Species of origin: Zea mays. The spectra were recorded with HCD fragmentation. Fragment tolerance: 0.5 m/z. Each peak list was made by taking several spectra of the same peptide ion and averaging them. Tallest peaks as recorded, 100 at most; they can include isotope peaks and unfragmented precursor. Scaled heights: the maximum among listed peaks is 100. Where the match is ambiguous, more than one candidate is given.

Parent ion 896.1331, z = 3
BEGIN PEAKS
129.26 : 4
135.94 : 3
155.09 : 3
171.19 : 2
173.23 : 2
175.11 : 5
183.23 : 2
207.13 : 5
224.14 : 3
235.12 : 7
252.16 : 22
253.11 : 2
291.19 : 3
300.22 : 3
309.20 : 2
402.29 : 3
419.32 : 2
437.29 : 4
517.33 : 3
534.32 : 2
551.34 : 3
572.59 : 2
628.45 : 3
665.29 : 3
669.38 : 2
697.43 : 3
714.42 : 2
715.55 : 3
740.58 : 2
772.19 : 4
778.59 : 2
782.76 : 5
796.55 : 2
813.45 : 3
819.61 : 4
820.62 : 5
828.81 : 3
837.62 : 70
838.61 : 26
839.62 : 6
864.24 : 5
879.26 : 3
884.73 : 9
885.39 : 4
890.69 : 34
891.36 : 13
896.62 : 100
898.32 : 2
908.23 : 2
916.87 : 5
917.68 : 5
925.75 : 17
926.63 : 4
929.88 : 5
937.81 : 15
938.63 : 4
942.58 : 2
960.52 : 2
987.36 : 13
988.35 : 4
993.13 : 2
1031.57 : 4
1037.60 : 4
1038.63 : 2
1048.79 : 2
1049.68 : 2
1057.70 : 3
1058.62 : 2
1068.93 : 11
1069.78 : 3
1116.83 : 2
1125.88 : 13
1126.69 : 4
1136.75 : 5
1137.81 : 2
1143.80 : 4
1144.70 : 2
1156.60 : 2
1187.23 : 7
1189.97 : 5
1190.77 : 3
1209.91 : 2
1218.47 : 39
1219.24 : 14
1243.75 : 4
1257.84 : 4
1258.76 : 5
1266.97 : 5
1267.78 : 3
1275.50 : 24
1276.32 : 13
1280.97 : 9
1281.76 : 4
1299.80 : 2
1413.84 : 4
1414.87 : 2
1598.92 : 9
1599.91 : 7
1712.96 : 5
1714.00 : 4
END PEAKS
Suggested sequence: HNGQNYVFALLTGYRDPPAGVQIR (confidence 0.99)
Mods: none | Chemical formula: C121H184N36O34 | Explained intensity: 40% | Cleavages seen: 13 of 23
Interpreted peaks: 135.94 imm(Y), 175.11 y1, 224.14 a2, 235.12 b2-NH3, 252.16 b2, 291.19 b3-H2O, 309.20 b3, 437.29 b4, 551.34 b5, 714.42 b6, 715.55 y13++, 740.58 y7, 813.45 b7, 837.62 y8, 838.61 y8 M+1, 925.75 b16++, 937.81 y17++, 960.52 b8, 987.36 y18++, 1031.57 b9, 1068.93 y19++, 1125.88 y20++, 1218.47 y22++, 1275.50 y23++